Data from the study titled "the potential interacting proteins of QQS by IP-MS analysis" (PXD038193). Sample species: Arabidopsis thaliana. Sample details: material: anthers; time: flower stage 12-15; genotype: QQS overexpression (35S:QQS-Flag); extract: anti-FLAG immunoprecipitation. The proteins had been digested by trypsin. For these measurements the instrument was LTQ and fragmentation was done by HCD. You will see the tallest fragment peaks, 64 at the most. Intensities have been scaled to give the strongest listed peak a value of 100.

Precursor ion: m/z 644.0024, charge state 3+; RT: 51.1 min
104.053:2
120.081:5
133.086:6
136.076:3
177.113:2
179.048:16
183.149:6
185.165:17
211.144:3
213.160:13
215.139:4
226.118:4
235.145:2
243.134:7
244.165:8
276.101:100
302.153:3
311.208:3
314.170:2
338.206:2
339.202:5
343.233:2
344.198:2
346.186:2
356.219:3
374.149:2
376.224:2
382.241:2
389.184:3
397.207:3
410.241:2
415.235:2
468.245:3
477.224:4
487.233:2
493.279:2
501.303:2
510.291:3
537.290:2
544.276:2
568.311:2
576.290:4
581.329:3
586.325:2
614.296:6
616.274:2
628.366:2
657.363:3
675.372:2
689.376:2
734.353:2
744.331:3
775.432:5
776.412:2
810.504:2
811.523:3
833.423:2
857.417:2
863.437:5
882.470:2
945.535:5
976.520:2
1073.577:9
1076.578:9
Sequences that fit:
* IC(cam)AAAEQIPLSSLVMGNR, highly likely
Precursor mass error: +2.2 ppm
Matched intensity: 12%
Cleavages seen: 11 of 17
Source protein: (thale cress) hypothetical protein (At3g17020, A0A384KJY5)
Peak annotations:
- y3, 346.19
- y4, 477.22
- y5, 576.29
- y6, 689.38
- y7, 776.41
- y8, 863.44
- y9, 976.52
- y10, 1073.58
- y10^2, 537.29
- b5, 487.23
- b6, 616.27
- b7, 744.33
- b8, 857.42
- immonium M, 104.05